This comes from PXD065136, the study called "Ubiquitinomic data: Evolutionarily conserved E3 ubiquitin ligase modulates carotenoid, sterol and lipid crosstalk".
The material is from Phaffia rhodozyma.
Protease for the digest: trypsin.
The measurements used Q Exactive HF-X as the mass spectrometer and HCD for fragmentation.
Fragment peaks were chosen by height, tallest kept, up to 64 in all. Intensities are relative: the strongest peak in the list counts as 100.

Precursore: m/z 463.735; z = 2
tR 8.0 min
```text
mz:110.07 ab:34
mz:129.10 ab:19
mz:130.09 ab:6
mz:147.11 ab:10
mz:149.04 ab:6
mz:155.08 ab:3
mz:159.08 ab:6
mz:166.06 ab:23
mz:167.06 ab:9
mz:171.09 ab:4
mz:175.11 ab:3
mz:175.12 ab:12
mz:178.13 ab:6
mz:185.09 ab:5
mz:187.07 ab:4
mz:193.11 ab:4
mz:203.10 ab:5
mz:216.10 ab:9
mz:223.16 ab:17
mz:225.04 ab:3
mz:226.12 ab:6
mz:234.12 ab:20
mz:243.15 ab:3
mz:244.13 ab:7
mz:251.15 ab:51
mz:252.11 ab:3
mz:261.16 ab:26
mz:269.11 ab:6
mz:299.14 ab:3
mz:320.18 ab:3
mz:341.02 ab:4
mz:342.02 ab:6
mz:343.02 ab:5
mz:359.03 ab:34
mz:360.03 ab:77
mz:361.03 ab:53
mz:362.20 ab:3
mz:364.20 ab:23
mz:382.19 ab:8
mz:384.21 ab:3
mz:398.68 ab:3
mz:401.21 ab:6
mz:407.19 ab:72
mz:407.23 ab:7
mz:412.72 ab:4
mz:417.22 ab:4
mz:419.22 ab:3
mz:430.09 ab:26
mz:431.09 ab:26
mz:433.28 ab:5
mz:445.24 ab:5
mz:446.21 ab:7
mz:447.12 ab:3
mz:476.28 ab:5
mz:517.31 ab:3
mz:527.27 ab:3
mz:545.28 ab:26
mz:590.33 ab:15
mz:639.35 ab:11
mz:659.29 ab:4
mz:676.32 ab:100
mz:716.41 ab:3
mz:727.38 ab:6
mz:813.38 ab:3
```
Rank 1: LHMQQNR
Conf.: confident
Not ruled out: none
Mods: none | Matched intensity: 38% | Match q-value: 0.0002 | Source protein: Puromycin-sensitive aminopeptidase and related aminopeptidases (A0A0F7SL58) | Residues: 705-711 | Organism: Phaffia rhodozyma | Precursor neutral mass: 925.455 Da | Residues the ladder does not order: Q5-N6
Fragment assignments:
175.12	y1
417.22	y3
545.28	y4
676.32	y5
813.38	y6
407.19	y6++
251.15	b2
382.19	b3
527.27	y4-H2O
659.29	y5-NH3
398.68	y6-NH3++
223.16	a2
110.07	imm. H